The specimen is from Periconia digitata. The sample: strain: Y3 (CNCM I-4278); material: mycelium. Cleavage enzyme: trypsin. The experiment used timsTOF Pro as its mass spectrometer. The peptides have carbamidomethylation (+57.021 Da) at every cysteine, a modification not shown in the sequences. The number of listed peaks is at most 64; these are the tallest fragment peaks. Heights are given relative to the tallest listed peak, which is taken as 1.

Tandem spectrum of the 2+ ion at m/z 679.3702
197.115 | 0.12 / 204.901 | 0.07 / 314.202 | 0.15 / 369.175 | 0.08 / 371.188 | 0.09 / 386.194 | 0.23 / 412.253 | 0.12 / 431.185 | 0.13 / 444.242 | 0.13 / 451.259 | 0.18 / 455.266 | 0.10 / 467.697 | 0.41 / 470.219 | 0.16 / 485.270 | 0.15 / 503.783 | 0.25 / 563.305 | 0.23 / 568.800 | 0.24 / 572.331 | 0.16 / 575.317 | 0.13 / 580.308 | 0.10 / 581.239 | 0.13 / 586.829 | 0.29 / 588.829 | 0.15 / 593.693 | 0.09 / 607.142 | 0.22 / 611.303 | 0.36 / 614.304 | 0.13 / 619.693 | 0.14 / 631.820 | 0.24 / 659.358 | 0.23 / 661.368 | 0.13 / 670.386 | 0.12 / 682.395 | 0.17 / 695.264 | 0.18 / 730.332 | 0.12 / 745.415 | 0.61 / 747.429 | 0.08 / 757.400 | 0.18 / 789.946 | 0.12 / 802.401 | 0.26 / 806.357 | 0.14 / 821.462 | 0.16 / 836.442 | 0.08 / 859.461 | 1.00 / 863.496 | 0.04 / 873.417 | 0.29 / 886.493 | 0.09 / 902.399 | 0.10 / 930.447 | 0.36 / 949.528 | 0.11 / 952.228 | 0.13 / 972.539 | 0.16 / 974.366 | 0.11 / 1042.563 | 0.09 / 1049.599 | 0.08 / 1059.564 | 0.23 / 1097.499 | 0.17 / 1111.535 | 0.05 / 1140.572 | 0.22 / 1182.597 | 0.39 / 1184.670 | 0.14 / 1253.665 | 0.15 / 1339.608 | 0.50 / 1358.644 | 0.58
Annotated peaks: y8 859.461, y7 745.415, y11(2+) 586.829, b4 386.194, y10 1059.564, y9 972.539, y5 575.317, y6-H2O 670.386, y10-NH3 1042.563, b4-NH3 369.175
Proposed sequence: ANISINGIDVVSR (almost certain, 99%)
Modified residues: none
Formula: C57H100N18O20
Calculated mass: 1356.7361 Da
Matched intensity: 23%
Backbone bonds with an ion: 6 of 12
Species: Periconia digitata
Neutral mass: 1356.726 Da
Stretches of unproven order: A1-N2, G7-I8, D9-R13